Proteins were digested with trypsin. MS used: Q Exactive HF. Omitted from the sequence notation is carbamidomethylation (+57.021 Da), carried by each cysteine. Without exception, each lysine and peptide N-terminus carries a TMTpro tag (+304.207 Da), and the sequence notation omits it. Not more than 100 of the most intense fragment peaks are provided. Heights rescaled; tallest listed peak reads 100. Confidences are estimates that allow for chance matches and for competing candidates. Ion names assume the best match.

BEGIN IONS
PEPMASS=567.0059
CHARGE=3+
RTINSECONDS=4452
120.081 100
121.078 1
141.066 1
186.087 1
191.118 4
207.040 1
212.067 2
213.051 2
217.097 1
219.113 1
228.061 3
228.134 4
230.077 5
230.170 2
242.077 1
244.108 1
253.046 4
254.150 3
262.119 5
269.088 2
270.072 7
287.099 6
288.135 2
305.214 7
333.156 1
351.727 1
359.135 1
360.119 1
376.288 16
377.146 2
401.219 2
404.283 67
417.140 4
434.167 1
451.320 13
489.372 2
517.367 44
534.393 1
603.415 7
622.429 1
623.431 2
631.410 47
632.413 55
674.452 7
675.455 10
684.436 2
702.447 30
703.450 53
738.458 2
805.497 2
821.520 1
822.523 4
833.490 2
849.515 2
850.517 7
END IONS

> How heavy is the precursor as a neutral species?
It comes to 1697.996 Da, via (m/z − 1.00728) × 3.

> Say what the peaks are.
451.32 y1+, 404.28 b1+, 517.37 b2+, 631.41 b3+, 702.45 b4+, 849.52 b5+, 684.44 b4-H2O+, 376.29 a1+, 489.37 a2+, 603.42 a3+, 674.45 a4+, 821.52 a5+, 186.09 internal NA, 191.12 internal AF-CO, 219.11 internal AF, 228.13 internal IN, 230.08 internal ND, 262.12 internal FN, 287.10 internal NDG, 333.16 internal NAF, 377.15 internal FND, 434.17 internal FNDG, 120.08 immonium F, 305.21 intact tag

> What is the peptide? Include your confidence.
VINAFNDGLK [99%]

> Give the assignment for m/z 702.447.
m/z 702.447 is due to b4+, that is, the first 4 residues (VINA), charge 1+.